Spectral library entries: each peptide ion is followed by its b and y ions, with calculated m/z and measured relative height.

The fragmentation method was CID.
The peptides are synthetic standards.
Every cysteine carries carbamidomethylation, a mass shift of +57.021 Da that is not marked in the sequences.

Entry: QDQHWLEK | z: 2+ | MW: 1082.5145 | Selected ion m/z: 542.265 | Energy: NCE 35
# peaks
    m/z:244.093 | intensity:25 | ann:b2
    m/z:255.109 | intensity:1 | ann:b4(2+)
    m/z:276.155 | intensity:38 | ann:y2
    m/z:288.163 | intensity:2 | ann:y4(2+)
    m/z:348.148 | intensity:5 | ann:b5(2+)
    m/z:356.692 | intensity:9 | ann:y5(2+)
    m/z:372.151 | intensity:10 | ann:b3
    m/z:389.239 | intensity:52 | ann:y3
    m/z:404.690 | intensity:10 | ann:b6(2+)
    m/z:420.722 | intensity:46 | ann:y6(2+)
    m/z:469.212 | intensity:24 | ann:b7(2+)
    m/z:478.235 | intensity:34 | ann:y7(2+)
    m/z:509.210 | intensity:22 | ann:b4
    m/z:575.319 | intensity:100 | ann:y4
    m/z:695.290 | intensity:21 | ann:b5
    m/z:712.378 | intensity:60 | ann:y5
    m/z:808.374 | intensity:41 | ann:b6
    m/z:840.436 | intensity:78 | ann:y6
    m/z:937.416 | intensity:69 | ann:b7
    m/z:955.463 | intensity:15 | ann:y7

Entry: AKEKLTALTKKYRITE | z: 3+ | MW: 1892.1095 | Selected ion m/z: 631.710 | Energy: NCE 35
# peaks
    m/z:200.139 | intensity:3 | ann:b2
    m/z:229.142 | intensity:1 | ann:b4(2+)
    m/z:249.108 | intensity:1 | ann:y2
    m/z:329.182 | intensity:4 | ann:b3
    m/z:336.208 | intensity:1 | ann:b6(2+)
    m/z:341.182 | intensity:1 | ann:y5(2+)
    m/z:362.192 | intensity:1 | ann:y3
    m/z:405.229 | intensity:5 | ann:y6(2+)
    m/z:428.269 | intensity:1 | ann:b8(2+)
    m/z:457.277 | intensity:3 | ann:b4
    m/z:469.277 | intensity:4 | ann:y7(2+)
    m/z:478.792 | intensity:1 | ann:b9(2+)
    m/z:518.293 | intensity:4 | ann:y4
    m/z:519.801 | intensity:4 | ann:y8(2+)
    m/z:542.840 | intensity:6 | ann:b10(2+)
    m/z:570.361 | intensity:4 | ann:b5
    m/z:606.887 | intensity:8 | ann:b11(2+)
    m/z:611.861 | intensity:3 | ann:y10(2+)
    m/z:662.385 | intensity:8 | ann:y11(2+)
    m/z:671.409 | intensity:2 | ann:b6
    m/z:681.357 | intensity:25 | ann:y5
    m/z:688.419 | intensity:2 | ann:b12(2+)
    m/z:718.927 | intensity:16 | ann:y12(2+)
    m/z:742.446 | intensity:2 | ann:b7
    m/z:766.470 | intensity:2 | ann:b13(2+)
    m/z:782.975 | intensity:40 | ann:y13(2+)
    m/z:809.452 | intensity:33 | ann:y6
    m/z:823.012 | intensity:2 | ann:b14(2+)
    m/z:847.496 | intensity:100 | ann:y14(2+)
    m/z:855.530 | intensity:7 | ann:b8
    m/z:873.535 | intensity:6 | ann:b15(2+)
    m/z:911.543 | intensity:1 | ann:y15(2+)
    m/z:937.547 | intensity:5 | ann:y7
    m/z:956.578 | intensity:7 | ann:b9
    m/z:1038.594 | intensity:5 | ann:y8
    m/z:1084.672 | intensity:3 | ann:b10
    m/z:1151.678 | intensity:1 | ann:y9
    m/z:1212.767 | intensity:1 | ann:b11
    m/z:1222.715 | intensity:1 | ann:y10
    m/z:1323.763 | intensity:1 | ann:y11
    m/z:1375.831 | intensity:1 | ann:b12
    m/z:1436.847 | intensity:1 | ann:y12

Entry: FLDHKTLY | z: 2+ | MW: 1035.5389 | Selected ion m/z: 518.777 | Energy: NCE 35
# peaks
    m/z:182.081 | intensity:11 | ann:y1
    m/z:257.126 | intensity:1 | ann:b4(2+)
    m/z:261.160 | intensity:16 | ann:b2
    m/z:295.165 | intensity:8 | ann:y2
    m/z:321.174 | intensity:1 | ann:b5(2+)
    m/z:331.187 | intensity:7 | ann:y5(2+)
    m/z:371.698 | intensity:3 | ann:b6(2+)
    m/z:376.187 | intensity:11 | ann:b3
    m/z:388.701 | intensity:35 | ann:y6(2+)
    m/z:396.213 | intensity:3 | ann:y3
    m/z:428.240 | intensity:100 | ann:b7(2+)
    m/z:445.243 | intensity:25 | ann:y7(2+)
    m/z:513.246 | intensity:1 | ann:b4
    m/z:524.308 | intensity:8 | ann:y4
    m/z:641.341 | intensity:17 | ann:b5
    m/z:661.367 | intensity:29 | ann:y5
    m/z:742.388 | intensity:11 | ann:b6
    m/z:776.394 | intensity:59 | ann:y6
    m/z:855.472 | intensity:22 | ann:b7
    m/z:889.478 | intensity:3 | ann:y7

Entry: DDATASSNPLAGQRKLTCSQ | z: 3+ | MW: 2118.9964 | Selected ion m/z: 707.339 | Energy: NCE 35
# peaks
    m/z:231.061 | intensity:4 | ann:b2
    m/z:234.108 | intensity:1 | ann:y2
    m/z:302.098 | intensity:6 | ann:b3
    m/z:394.139 | intensity:1 | ann:y3
    m/z:403.146 | intensity:10 | ann:b4
    m/z:474.183 | intensity:5 | ann:b5
    m/z:495.187 | intensity:1 | ann:y4
    m/z:510.766 | intensity:1 | ann:y8(2+)
    m/z:539.277 | intensity:1 | ann:y9(2+)
    m/z:561.215 | intensity:4 | ann:b6
    m/z:574.796 | intensity:1 | ann:y10(2+)
    m/z:608.271 | intensity:2 | ann:y5
    m/z:631.338 | intensity:7 | ann:y11(2+)
    m/z:648.247 | intensity:2 | ann:b7
    m/z:679.864 | intensity:5 | ann:y12(2+)
    m/z:692.826 | intensity:2 | ann:b14(2+)
    m/z:736.886 | intensity:11 | ann:y13(2+)
    m/z:762.290 | intensity:1 | ann:b8
    m/z:780.402 | intensity:30 | ann:y14(2+)
    m/z:813.416 | intensity:1 | ann:b16(2+)
    m/z:823.918 | intensity:90 | ann:y15(2+)
    m/z:859.436 | intensity:100 | ann:y16(2+)
    m/z:863.940 | intensity:1 | ann:b17(2+)
    m/z:892.467 | intensity:1 | ann:y7
    m/z:909.960 | intensity:50 | ann:y17(2+)
    m/z:943.955 | intensity:1 | ann:b18(2+)
    m/z:945.479 | intensity:15 | ann:y18(2+)
    m/z:972.427 | intensity:1 | ann:b10
    m/z:987.471 | intensity:17 | ann:b19(2+)
    m/z:1020.526 | intensity:1 | ann:y8
    m/z:1043.464 | intensity:1 | ann:b11
    m/z:1077.547 | intensity:1 | ann:y9
    m/z:1148.584 | intensity:1 | ann:y10
    m/z:1228.544 | intensity:1 | ann:b13
    m/z:1384.645 | intensity:1 | ann:b14

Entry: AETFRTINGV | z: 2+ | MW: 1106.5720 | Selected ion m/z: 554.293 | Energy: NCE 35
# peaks
    m/z:175.108 | intensity:6 | ann:y2
    m/z:201.087 | intensity:2 | ann:b2
    m/z:289.151 | intensity:13 | ann:y3
    m/z:302.135 | intensity:20 | ann:b3
    m/z:303.156 | intensity:2 | ann:b5(2+)
    m/z:330.195 | intensity:1 | ann:y6(2+)
    m/z:402.235 | intensity:9 | ann:y4
    m/z:410.222 | intensity:4 | ann:b7(2+)
    m/z:449.203 | intensity:3 | ann:b4
    m/z:454.253 | intensity:5 | ann:y8(2+)
    m/z:467.243 | intensity:34 | ann:b8(2+)
    m/z:495.754 | intensity:100 | ann:b9(2+)
    m/z:503.282 | intensity:7 | ann:y5
    m/z:518.775 | intensity:6 | ann:y9(2+)
    m/z:605.304 | intensity:2 | ann:b5
    m/z:706.352 | intensity:45 | ann:b6
    m/z:806.452 | intensity:71 | ann:y7
    m/z:819.436 | intensity:52 | ann:b7
    m/z:907.500 | intensity:2 | ann:y8
    m/z:933.479 | intensity:26 | ann:b8
    m/z:990.500 | intensity:10 | ann:b9

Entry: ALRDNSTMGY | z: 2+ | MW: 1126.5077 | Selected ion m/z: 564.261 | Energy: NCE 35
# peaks
    m/z:182.081 | intensity:14 | ann:y1
    m/z:185.128 | intensity:1 | ann:b2
    m/z:239.103 | intensity:49 | ann:y2
    m/z:329.169 | intensity:1 | ann:b6(2+)
    m/z:341.230 | intensity:5 | ann:b3
    m/z:370.143 | intensity:25 | ann:y3
    m/z:379.693 | intensity:2 | ann:b7(2+)
    m/z:445.213 | intensity:5 | ann:b8(2+)
    m/z:456.257 | intensity:22 | ann:b4
    m/z:471.191 | intensity:7 | ann:y4
    m/z:472.201 | intensity:2 | ann:y8(2+)
    m/z:473.724 | intensity:22 | ann:b9(2+)
    m/z:528.743 | intensity:4 | ann:y9(2+)
    m/z:558.223 | intensity:1 | ann:y5
    m/z:570.299 | intensity:6 | ann:b5
    m/z:657.331 | intensity:11 | ann:b6
    m/z:672.266 | intensity:2 | ann:y6
    m/z:758.379 | intensity:42 | ann:b7
    m/z:787.293 | intensity:3 | ann:y7
    m/z:889.420 | intensity:100 | ann:b8
    m/z:943.394 | intensity:6 | ann:y8
    m/z:946.441 | intensity:32 | ann:b9
    m/z:1056.478 | intensity:1 | ann:y9

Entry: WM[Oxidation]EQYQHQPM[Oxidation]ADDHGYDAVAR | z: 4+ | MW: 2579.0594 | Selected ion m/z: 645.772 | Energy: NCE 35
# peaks
    m/z:246.156 | intensity:2 | ann:y2
    m/z:266.148 | intensity:2 | ann:y5(2+)
    m/z:334.122 | intensity:11 | ann:b2
    m/z:335.158 | intensity:3 | ann:y9(3+)
    m/z:345.224 | intensity:5 | ann:y3
    m/z:373.500 | intensity:10 | ann:y10(3+)
    m/z:397.179 | intensity:1 | ann:y11(3+)
    m/z:416.262 | intensity:15 | ann:y4
    m/z:444.720 | intensity:10 | ann:y8(2+)
    m/z:446.191 | intensity:12 | ann:y12(3+)
    m/z:463.165 | intensity:6 | ann:b3
    m/z:478.542 | intensity:17 | ann:y13(3+)
    m/z:502.233 | intensity:58 | ann:y9(2+)
    m/z:510.206 | intensity:13 | ann:b7(2+)
    m/z:521.228 | intensity:2 | ann:y14(3+)
    m/z:531.289 | intensity:12 | ann:y5
    m/z:559.747 | intensity:11 | ann:y10(2+)
    m/z:566.914 | intensity:33 | ann:y15(3+)
    m/z:574.235 | intensity:26 | ann:b8(2+)
    m/z:591.223 | intensity:9 | ann:b4
    m/z:595.265 | intensity:11 | ann:y11(2+)
    m/z:609.601 | intensity:22 | ann:y16(3+)
    m/z:610.572 | intensity:25 | ann:b14(3+)
    m/z:622.761 | intensity:5 | ann:b9(2+)
    m/z:629.579 | intensity:89 | ann:b15(3+)
    m/z:663.955 | intensity:36 | ann:y17(3+)
    m/z:668.783 | intensity:2 | ann:y12(2+)
    m/z:694.352 | intensity:4 | ann:y6
    m/z:696.279 | intensity:7 | ann:b10(2+)
    m/z:706.641 | intensity:34 | ann:y18(3+)
    m/z:717.309 | intensity:100 | ann:y13(2+)
    m/z:722.276 | intensity:20 | ann:b17(3+)
    m/z:745.955 | intensity:5 | ann:b18(3+)
    m/z:751.373 | intensity:29 | ann:y7
    m/z:754.286 | intensity:5 | ann:b5
    m/z:781.339 | intensity:15 | ann:y14(2+)
    m/z:789.311 | intensity:28 | ann:b12(2+)
    m/z:798.667 | intensity:77 | ann:y20(3+)
    m/z:802.656 | intensity:4 | ann:b20(3+)
    m/z:846.825 | intensity:11 | ann:b13(2+)
    m/z:882.345 | intensity:45 | ann:b6
    m/z:888.432 | intensity:3 | ann:y8
    m/z:913.897 | intensity:1 | ann:y16(2+)
    m/z:915.354 | intensity:1 | ann:b14(2+)
    m/z:943.865 | intensity:1 | ann:b15(2+)
    m/z:995.429 | intensity:1 | ann:y17(2+)
    m/z:1003.459 | intensity:3 | ann:y9
    m/z:1019.404 | intensity:3 | ann:b7
    m/z:1025.396 | intensity:1 | ann:b16(2+)
    m/z:1118.428 | intensity:3 | ann:b18(2+)
    m/z:1118.486 | intensity:3 | ann:y10
    m/z:1147.463 | intensity:3 | ann:b8
    m/z:1189.523 | intensity:2 | ann:y11
    m/z:1203.481 | intensity:1 | ann:b20(2+)
    m/z:1244.515 | intensity:1 | ann:b9
    m/z:1336.559 | intensity:1 | ann:y12
    m/z:1433.611 | intensity:1 | ann:y13

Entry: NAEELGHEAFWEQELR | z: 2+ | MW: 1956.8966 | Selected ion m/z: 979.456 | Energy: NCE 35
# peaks
    m/z:288.203 | intensity:7 | ann:y2
    m/z:315.130 | intensity:4 | ann:b3
    m/z:417.246 | intensity:5 | ann:y3
    m/z:444.173 | intensity:12 | ann:b4
    m/z:476.212 | intensity:2 | ann:b9(2+)
    m/z:545.304 | intensity:29 | ann:y4
    m/z:549.746 | intensity:1 | ann:b10(2+)
    m/z:557.257 | intensity:4 | ann:b5
    m/z:604.291 | intensity:1 | ann:y9(2+)
    m/z:614.278 | intensity:5 | ann:b6
    m/z:672.820 | intensity:15 | ann:y10(2+)
    m/z:674.347 | intensity:40 | ann:y5
    m/z:701.331 | intensity:9 | ann:y11(2+)
    m/z:707.307 | intensity:1 | ann:b12(2+)
    m/z:751.337 | intensity:36 | ann:b7
    m/z:757.873 | intensity:25 | ann:y12(2+)
    m/z:771.336 | intensity:1 | ann:b13(2+)
    m/z:822.394 | intensity:25 | ann:y13(2+)
    m/z:835.858 | intensity:4 | ann:b14(2+)
    m/z:860.426 | intensity:76 | ann:y6
    m/z:880.380 | intensity:51 | ann:b8
    m/z:886.916 | intensity:10 | ann:y14(2+)
    m/z:892.400 | intensity:1 | ann:b15(2+)
    m/z:922.434 | intensity:18 | ann:y15(2+)
    m/z:951.417 | intensity:46 | ann:b9
    m/z:1007.495 | intensity:61 | ann:y7
    m/z:1078.532 | intensity:100 | ann:y8
    m/z:1098.485 | intensity:38 | ann:b10
    m/z:1207.574 | intensity:83 | ann:y9
    m/z:1284.564 | intensity:20 | ann:b11
    m/z:1344.633 | intensity:53 | ann:y10
    m/z:1401.655 | intensity:98 | ann:y11
    m/z:1413.607 | intensity:22 | ann:b12
    m/z:1514.739 | intensity:24 | ann:y12
    m/z:1541.666 | intensity:5 | ann:b13
    m/z:1643.781 | intensity:6 | ann:y13
    m/z:1670.708 | intensity:13 | ann:b14
    m/z:1772.824 | intensity:1 | ann:y14
    m/z:1783.792 | intensity:7 | ann:b15

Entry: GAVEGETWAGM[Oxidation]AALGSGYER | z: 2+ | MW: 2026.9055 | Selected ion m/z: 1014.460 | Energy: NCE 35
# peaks
    m/z:304.162 | intensity:1 | ann:y2
    m/z:357.177 | intensity:1 | ann:b4
    m/z:414.198 | intensity:1 | ann:b5
    m/z:467.225 | intensity:3 | ann:y3
    m/z:524.246 | intensity:18 | ann:y4
    m/z:543.241 | intensity:3 | ann:b6
    m/z:564.261 | intensity:1 | ann:y11(2+)
    m/z:611.278 | intensity:18 | ann:y5
    m/z:644.289 | intensity:6 | ann:b7
    m/z:668.300 | intensity:100 | ann:y6
    m/z:692.819 | intensity:1 | ann:y13(2+)
    m/z:743.343 | intensity:1 | ann:y14(2+)
    m/z:781.384 | intensity:52 | ann:y7
    m/z:807.865 | intensity:3 | ann:y15(2+)
    m/z:830.368 | intensity:11 | ann:b8
    m/z:836.375 | intensity:8 | ann:y16(2+)
    m/z:852.421 | intensity:32 | ann:y8
    m/z:901.405 | intensity:39 | ann:b9
    m/z:923.458 | intensity:23 | ann:y9
    m/z:950.431 | intensity:10 | ann:y18(2+)
    m/z:958.427 | intensity:4 | ann:b10
    m/z:1070.494 | intensity:11 | ann:y10
    m/z:1105.462 | intensity:10 | ann:b11
    m/z:1127.515 | intensity:79 | ann:y11
    m/z:1176.499 | intensity:15 | ann:b12
    m/z:1198.552 | intensity:56 | ann:y12
    m/z:1247.536 | intensity:27 | ann:b13
    m/z:1360.620 | intensity:44 | ann:b14
    m/z:1384.631 | intensity:27 | ann:y13
    m/z:1417.642 | intensity:10 | ann:b15
    m/z:1485.679 | intensity:19 | ann:y14
    m/z:1504.674 | intensity:9 | ann:b16
    m/z:1561.695 | intensity:3 | ann:b17
    m/z:1614.722 | intensity:2 | ann:y15
    m/z:1671.743 | intensity:6 | ann:y16
    m/z:1724.758 | intensity:3 | ann:b18
    m/z:1800.786 | intensity:1 | ann:y17
    m/z:1853.801 | intensity:4 | ann:b19

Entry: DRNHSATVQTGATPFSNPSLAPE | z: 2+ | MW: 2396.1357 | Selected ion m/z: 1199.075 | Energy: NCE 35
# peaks
    m/z:386.178 | intensity:1 | ann:b3
    m/z:429.234 | intensity:1 | ann:y4
    m/z:516.266 | intensity:1 | ann:y5
    m/z:523.237 | intensity:2 | ann:b4
    m/z:584.279 | intensity:1 | ann:b11(2+)
    m/z:610.269 | intensity:2 | ann:b5
    m/z:613.319 | intensity:4 | ann:y6
    m/z:619.797 | intensity:1 | ann:b12(2+)
    m/z:670.321 | intensity:1 | ann:b13(2+)
    m/z:681.306 | intensity:3 | ann:b6
    m/z:727.362 | intensity:1 | ann:y7
    m/z:782.354 | intensity:2 | ann:b7
    m/z:792.382 | intensity:1 | ann:b15(2+)
    m/z:814.394 | intensity:7 | ann:y8
    m/z:835.898 | intensity:1 | ann:b16(2+)
    m/z:881.422 | intensity:9 | ann:b8
    m/z:892.919 | intensity:11 | ann:b17(2+)
    m/z:941.446 | intensity:2 | ann:b18(2+)
    m/z:961.463 | intensity:1 | ann:y9
    m/z:984.962 | intensity:5 | ann:b19(2+)
    m/z:1006.490 | intensity:1 | ann:y20(2+)
    m/z:1009.481 | intensity:8 | ann:b9
    m/z:1041.504 | intensity:24 | ann:b20(2+)
    m/z:1058.515 | intensity:12 | ann:y10
    m/z:1063.511 | intensity:5 | ann:y21(2+)
    m/z:1077.022 | intensity:100 | ann:b21(2+)
    m/z:1110.529 | intensity:4 | ann:b10
    m/z:1125.549 | intensity:4 | ann:b22(2+)
    m/z:1141.562 | intensity:10 | ann:y22(2+)
    m/z:1159.563 | intensity:4 | ann:y11
    m/z:1167.550 | intensity:5 | ann:b11
    m/z:1230.600 | intensity:1 | ann:y12
    m/z:1238.587 | intensity:10 | ann:b12
    m/z:1287.622 | intensity:1 | ann:y13
    m/z:1339.635 | intensity:17 | ann:b13
    m/z:1388.669 | intensity:2 | ann:y14
    m/z:1436.688 | intensity:1 | ann:b14
    m/z:1516.728 | intensity:3 | ann:y15
    m/z:1583.756 | intensity:3 | ann:b15
    m/z:1615.796 | intensity:1 | ann:y16
    m/z:1670.788 | intensity:1 | ann:b16
    m/z:1716.844 | intensity:1 | ann:y17
    m/z:1784.831 | intensity:11 | ann:b17
    m/z:1787.881 | intensity:1 | ann:y18
    m/z:1874.913 | intensity:1 | ann:y19
    m/z:1881.884 | intensity:1 | ann:b18
    m/z:1968.916 | intensity:1 | ann:b19

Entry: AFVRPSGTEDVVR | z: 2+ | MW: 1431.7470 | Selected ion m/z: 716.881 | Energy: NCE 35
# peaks
    m/z:219.113 | intensity:3 | ann:b2
    m/z:274.187 | intensity:1 | ann:y2
    m/z:318.181 | intensity:1 | ann:b3
    m/z:329.687 | intensity:1 | ann:b6(2+)
    m/z:358.198 | intensity:1 | ann:b7(2+)
    m/z:373.256 | intensity:48 | ann:y3
    m/z:388.201 | intensity:1 | ann:y7(2+)
    m/z:474.282 | intensity:22 | ann:b4
    m/z:480.243 | intensity:5 | ann:y9(2+)
    m/z:488.283 | intensity:18 | ann:y4
    m/z:530.757 | intensity:6 | ann:b10(2+)
    m/z:558.294 | intensity:3 | ann:y10(2+)
    m/z:571.335 | intensity:1 | ann:b5
    m/z:580.291 | intensity:3 | ann:b11(2+)
    m/z:607.828 | intensity:3 | ann:y11(2+)
    m/z:617.325 | intensity:2 | ann:y5
    m/z:658.367 | intensity:10 | ann:b6
    m/z:681.362 | intensity:2 | ann:y12(2+)
    m/z:718.373 | intensity:1 | ann:y6
    m/z:775.394 | intensity:6 | ann:y7
    m/z:816.436 | intensity:2 | ann:b8
    m/z:862.427 | intensity:5 | ann:y8
    m/z:945.479 | intensity:16 | ann:b9
    m/z:959.479 | intensity:82 | ann:y9
    m/z:1060.506 | intensity:100 | ann:b10
    m/z:1115.580 | intensity:1 | ann:y10
    m/z:1159.574 | intensity:17 | ann:b11
    m/z:1214.649 | intensity:1 | ann:y11
    m/z:1258.643 | intensity:24 | ann:b12

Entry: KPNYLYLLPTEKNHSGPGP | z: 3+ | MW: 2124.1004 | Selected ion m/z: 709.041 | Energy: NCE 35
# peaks
    m/z:226.155 | intensity:1 | ann:b2
    m/z:252.134 | intensity:1 | ann:b4(2+)
    m/z:270.145 | intensity:10 | ann:y3
    m/z:276.132 | intensity:1 | ann:y6(2+)
    m/z:327.166 | intensity:6 | ann:y4
    m/z:333.154 | intensity:1 | ann:y7(2+)
    m/z:340.198 | intensity:1 | ann:b3
    m/z:390.208 | intensity:3 | ann:b6(2+)
    m/z:397.201 | intensity:4 | ann:y8(2+)
    m/z:414.198 | intensity:5 | ann:y5
    m/z:446.750 | intensity:4 | ann:b7(2+)
    m/z:461.723 | intensity:3 | ann:y9(2+)
    m/z:503.261 | intensity:28 | ann:b4
    m/z:503.292 | intensity:28 | ann:b8(2+)
    m/z:512.246 | intensity:4 | ann:y10(2+)
    m/z:551.818 | intensity:18 | ann:b9(2+)
    m/z:560.773 | intensity:73 | ann:y11(2+)
    m/z:602.342 | intensity:1 | ann:b10(2+)
    m/z:616.345 | intensity:8 | ann:b5
    m/z:617.315 | intensity:15 | ann:y12(2+)
    m/z:665.300 | intensity:15 | ann:y7
    m/z:666.864 | intensity:21 | ann:b11(2+)
    m/z:673.857 | intensity:3 | ann:y13(2+)
    m/z:730.911 | intensity:1 | ann:b12(2+)
    m/z:755.388 | intensity:6 | ann:y14(2+)
    m/z:779.409 | intensity:24 | ann:b6
    m/z:787.932 | intensity:2 | ann:b13(2+)
    m/z:793.395 | intensity:10 | ann:y8
    m/z:811.930 | intensity:6 | ann:y15(2+)
    m/z:856.462 | intensity:30 | ann:b14(2+)
    m/z:892.493 | intensity:56 | ann:b7
    m/z:893.462 | intensity:39 | ann:y16(2+)
    m/z:899.978 | intensity:8 | ann:b15(2+)
    m/z:922.438 | intensity:8 | ann:y9
    m/z:928.489 | intensity:26 | ann:b16(2+)
    m/z:950.484 | intensity:15 | ann:y17(2+)
    m/z:977.015 | intensity:1 | ann:b17(2+)
    m/z:999.010 | intensity:40 | ann:y18(2+)
    m/z:1005.526 | intensity:100 | ann:b18(2+)
    m/z:1005.577 | intensity:100 | ann:b8
    m/z:1023.485 | intensity:9 | ann:y10
    m/z:1102.630 | intensity:9 | ann:b9
    m/z:1120.538 | intensity:59 | ann:y11
    m/z:1203.677 | intensity:1 | ann:b10
    m/z:1233.622 | intensity:3 | ann:y12
    m/z:1332.720 | intensity:2 | ann:b11
    m/z:1346.706 | intensity:1 | ann:y13
    m/z:1460.815 | intensity:1 | ann:b12
    m/z:1509.770 | intensity:1 | ann:y14
    m/z:1574.858 | intensity:1 | ann:b13
    m/z:1622.854 | intensity:1 | ann:y15
    m/z:1711.917 | intensity:1 | ann:b14

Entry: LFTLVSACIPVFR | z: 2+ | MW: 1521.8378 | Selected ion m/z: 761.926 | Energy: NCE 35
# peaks
    m/z:261.160 | intensity:3 | ann:b2
    m/z:322.187 | intensity:3 | ann:y2
    m/z:362.207 | intensity:7 | ann:b3
    m/z:396.215 | intensity:1 | ann:y6(2+)
    m/z:421.256 | intensity:2 | ann:y3
    m/z:475.250 | intensity:7 | ann:y8(2+)
    m/z:475.292 | intensity:7 | ann:b4
    m/z:518.309 | intensity:100 | ann:y4
    m/z:524.784 | intensity:2 | ann:y9(2+)
    m/z:574.360 | intensity:26 | ann:b5
    m/z:581.326 | intensity:2 | ann:y10(2+)
    m/z:631.393 | intensity:31 | ann:y5
    m/z:661.392 | intensity:11 | ann:b6
    m/z:705.384 | intensity:5 | ann:y12(2+)
    m/z:732.429 | intensity:22 | ann:b7
    m/z:791.423 | intensity:46 | ann:y6
    m/z:862.460 | intensity:33 | ann:y7
    m/z:892.460 | intensity:11 | ann:b8
    m/z:949.492 | intensity:98 | ann:y8
    m/z:1005.544 | intensity:44 | ann:b9
    m/z:1048.561 | intensity:31 | ann:y9
    m/z:1102.597 | intensity:2 | ann:b10
    m/z:1161.645 | intensity:5 | ann:y10
    m/z:1201.665 | intensity:4 | ann:b11
    m/z:1262.693 | intensity:6 | ann:y11
    m/z:1348.733 | intensity:6 | ann:b12
    m/z:1409.761 | intensity:1 | ann:y12

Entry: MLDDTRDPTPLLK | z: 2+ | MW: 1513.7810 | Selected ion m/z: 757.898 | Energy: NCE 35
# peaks
    m/z:245.132 | intensity:1 | ann:b2
    m/z:260.197 | intensity:3 | ann:y2
    m/z:360.159 | intensity:1 | ann:b3
    m/z:373.281 | intensity:4 | ann:y3
    m/z:392.234 | intensity:1 | ann:y7(2+)
    m/z:424.184 | intensity:2 | ann:b7(2+)
    m/z:470.285 | intensity:21 | ann:y8(2+)
    m/z:470.334 | intensity:21 | ann:y4
    m/z:475.186 | intensity:3 | ann:b4
    m/z:520.809 | intensity:23 | ann:y9(2+)
    m/z:523.235 | intensity:2 | ann:b9(2+)
    m/z:571.381 | intensity:8 | ann:y5
    m/z:571.761 | intensity:8 | ann:b10(2+)
    m/z:576.233 | intensity:2 | ann:b5
    m/z:578.322 | intensity:9 | ann:y10(2+)
    m/z:628.303 | intensity:8 | ann:b11(2+)
    m/z:635.836 | intensity:7 | ann:y11(2+)
    m/z:668.434 | intensity:74 | ann:y6
    m/z:684.845 | intensity:7 | ann:b12(2+)
    m/z:692.378 | intensity:5 | ann:y12(2+)
    m/z:732.334 | intensity:5 | ann:b6
    m/z:783.461 | intensity:3 | ann:y7
    m/z:847.361 | intensity:100 | ann:b7
    m/z:939.562 | intensity:2 | ann:y8
    m/z:944.414 | intensity:1 | ann:b8
    m/z:1040.610 | intensity:8 | ann:y9
    m/z:1045.462 | intensity:20 | ann:b9
    m/z:1142.515 | intensity:1 | ann:b10
    m/z:1155.637 | intensity:1 | ann:y10
    m/z:1255.599 | intensity:14 | ann:b11
    m/z:1270.664 | intensity:3 | ann:y11
    m/z:1368.683 | intensity:14 | ann:b12
    m/z:1383.748 | intensity:1 | ann:y12